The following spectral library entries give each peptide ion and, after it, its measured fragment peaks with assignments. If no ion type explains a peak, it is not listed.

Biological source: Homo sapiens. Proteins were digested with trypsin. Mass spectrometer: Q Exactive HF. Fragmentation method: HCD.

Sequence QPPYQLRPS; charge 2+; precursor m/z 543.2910
101.071 [12] (a1)
136.076 [100] (immonium Y)
203.103 [11] (y2)
208.108 [44] (b2-H2O)
209.092 [21] (b2-NH3)
472.289 [13] (y4)
534.285 [23] (precursor-H2O²⁺)
600.348 [17] (y5)
763.408 [10] (y6)
860.462 [58] (y7)
Reliability: 99%